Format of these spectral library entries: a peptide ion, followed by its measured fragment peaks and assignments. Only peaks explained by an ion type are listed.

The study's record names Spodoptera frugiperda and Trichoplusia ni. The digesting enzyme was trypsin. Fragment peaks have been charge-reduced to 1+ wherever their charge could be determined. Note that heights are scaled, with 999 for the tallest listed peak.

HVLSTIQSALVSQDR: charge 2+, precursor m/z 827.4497
<peaks>
110.07 -- 608 [H immonium]
175.12 -- 266 [y1]
209.14 -- 999 [a2]
216.10 -- 51 [internal QS]
237.13 -- 748 [b2]
332.21 -- 437 [b3-H2O]
350.22 -- 94 [b3]
438.23 -- 68 [y8 2+]
505.24 -- 76 [y4]
520.29 -- 50 [b5-H2O]
604.31 -- 43 [y5]
717.39 -- 46 [y6]
788.42 -- 51 [y7]
875.46 -- 142 [y8]
986.50 -- 52 [y9-NH3]
1003.52 -- 211 [y9]
1116.60 -- 145 [y10]
1217.64 -- 81 [y11]
1304.68 -- 360 [y12]
1399.76 -- 53 [y13-H2O]
1417.77 -- 818 [y13]
1516.84 -- 126 [y14]
</peaks>
Match confidence: almost certain, 99%

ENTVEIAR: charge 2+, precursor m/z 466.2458
<peaks>
158.09 -- 81 [y1-NH3]
173.13 -- 142 [internal TV-CO]
175.12 -- 398 [y1]
183.11 -- 38 [internal TV-H2O]
201.12 -- 60 [internal TV]
216.10 -- 49 [a2]
226.08 -- 208 [b2-H2O]
229.13 -- 123 [y2-NH3]
244.09 -- 80 [b2]
246.16 -- 258 [y2]
327.13 -- 182 [b3-H2O]
330.17 -- 39 [internal TVE]
342.21 -- 51 [y3-NH3]
359.24 -- 393 [y3]
470.27 -- 170 [y4-H2O]
488.28 -- 999 [y4]
587.35 -- 334 [y5]
688.40 -- 291 [y6]
</peaks>
Match confidence: almost certain, 99%

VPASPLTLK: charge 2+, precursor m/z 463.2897
<peaks>
129.10 -- 615 [y1-H2O]
130.09 -- 423 [y1-NH3]
147.11 -- 689 [y1]
169.13 -- 234 [a2]
197.13 -- 168 [b2]
256.13 -- 231 [internal PAS]
361.24 -- 184 [y3]
571.38 -- 468 [y5]
658.41 -- 564 [y6]
729.45 -- 692 [y7]
826.50 -- 999 [y8]
</peaks>
Match confidence: almost certain, 99%

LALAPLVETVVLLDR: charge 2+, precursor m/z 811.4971
<peaks>
141.10 -- 28 [internal AP-CO]
157.13 -- 141 [a2]
169.10 -- 49 [internal AP]
175.12 -- 328 [y1]
183.11 -- 24 [internal TV-H2O]
183.15 -- 188 [internal PL-CO]
185.13 -- 533 [b2]
201.12 -- 30 [internal TV]
211.14 -- 248 [internal PL]
256.17 -- 71 [internal ALA]
282.18 -- 56 [internal LAP]
298.21 -- 437 [b3]
310.21 -- 67 [internal PLV]
369.25 -- 29 [b4]
403.23 -- 26 [y3]
516.31 -- 29 [y4]
615.38 -- 78 [y5]
714.45 -- 53 [y6]
815.50 -- 148 [y7]
944.54 -- 230 [y8]
1043.60 -- 211 [y9]
1156.68 -- 54 [y10]
1253.75 -- 999 [y11]
1324.79 -- 56 [y12]
</peaks>
Match confidence: almost certain, 99%